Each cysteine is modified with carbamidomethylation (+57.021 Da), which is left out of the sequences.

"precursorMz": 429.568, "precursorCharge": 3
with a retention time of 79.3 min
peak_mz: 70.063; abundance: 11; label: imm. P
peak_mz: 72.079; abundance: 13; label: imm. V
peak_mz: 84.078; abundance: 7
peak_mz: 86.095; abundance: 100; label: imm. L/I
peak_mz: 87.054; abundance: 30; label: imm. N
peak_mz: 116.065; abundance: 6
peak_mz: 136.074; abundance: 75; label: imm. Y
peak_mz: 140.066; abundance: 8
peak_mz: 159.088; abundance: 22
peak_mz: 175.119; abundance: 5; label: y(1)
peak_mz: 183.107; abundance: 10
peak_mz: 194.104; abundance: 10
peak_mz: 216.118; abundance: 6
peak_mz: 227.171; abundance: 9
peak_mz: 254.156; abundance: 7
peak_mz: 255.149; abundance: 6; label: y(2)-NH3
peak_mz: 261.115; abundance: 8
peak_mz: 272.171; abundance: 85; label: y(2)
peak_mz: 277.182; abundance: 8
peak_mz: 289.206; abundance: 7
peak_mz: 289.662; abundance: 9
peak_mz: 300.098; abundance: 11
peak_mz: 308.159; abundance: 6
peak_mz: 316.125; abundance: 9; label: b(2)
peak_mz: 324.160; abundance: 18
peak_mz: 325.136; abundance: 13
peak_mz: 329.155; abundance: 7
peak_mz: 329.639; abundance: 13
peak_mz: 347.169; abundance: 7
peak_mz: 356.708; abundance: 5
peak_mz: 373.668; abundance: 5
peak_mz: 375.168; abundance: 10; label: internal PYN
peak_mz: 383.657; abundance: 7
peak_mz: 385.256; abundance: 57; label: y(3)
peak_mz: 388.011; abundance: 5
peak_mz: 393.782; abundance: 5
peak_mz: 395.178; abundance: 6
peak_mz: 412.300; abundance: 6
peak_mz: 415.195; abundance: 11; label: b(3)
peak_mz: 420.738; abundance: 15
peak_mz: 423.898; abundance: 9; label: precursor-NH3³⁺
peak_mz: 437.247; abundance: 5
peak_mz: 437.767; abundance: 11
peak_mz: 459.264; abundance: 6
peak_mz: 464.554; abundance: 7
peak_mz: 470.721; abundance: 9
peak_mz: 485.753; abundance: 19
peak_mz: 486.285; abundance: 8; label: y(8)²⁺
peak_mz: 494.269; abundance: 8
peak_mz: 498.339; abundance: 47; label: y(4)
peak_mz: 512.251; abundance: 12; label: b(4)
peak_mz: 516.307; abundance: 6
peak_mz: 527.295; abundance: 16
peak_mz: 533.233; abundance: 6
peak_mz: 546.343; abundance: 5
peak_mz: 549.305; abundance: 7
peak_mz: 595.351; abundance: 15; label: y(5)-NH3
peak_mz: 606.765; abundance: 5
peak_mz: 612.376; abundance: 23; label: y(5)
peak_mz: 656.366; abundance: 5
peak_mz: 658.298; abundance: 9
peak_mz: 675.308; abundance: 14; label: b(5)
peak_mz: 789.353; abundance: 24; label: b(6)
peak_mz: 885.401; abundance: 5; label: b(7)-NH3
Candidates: {"WEVPYNLLPR": "99%"}
Mods: none | Chemical formula: C62H91N15O15 | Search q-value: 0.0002 | From protein: alpha-D-xyloside xylohydrolase (L484_014667, W9SB70) | Measured neutral mass: 1285.682 Da | Order not fixed by the main ion series: W1-E2

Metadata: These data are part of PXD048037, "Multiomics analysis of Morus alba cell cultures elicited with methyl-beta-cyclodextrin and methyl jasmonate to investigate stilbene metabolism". Sample origin: Morus alba. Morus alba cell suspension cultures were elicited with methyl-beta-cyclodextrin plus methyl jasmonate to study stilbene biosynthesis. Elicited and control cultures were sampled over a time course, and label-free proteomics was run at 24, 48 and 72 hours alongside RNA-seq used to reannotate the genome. Sample conditions: material: suspension culture cells; extract: total protein, phenol extraction, tryptic digest. The protein sample was treated with trypsin for digestion. Instrument: 6550 iFunnel Q-TOF LC/MS, CID.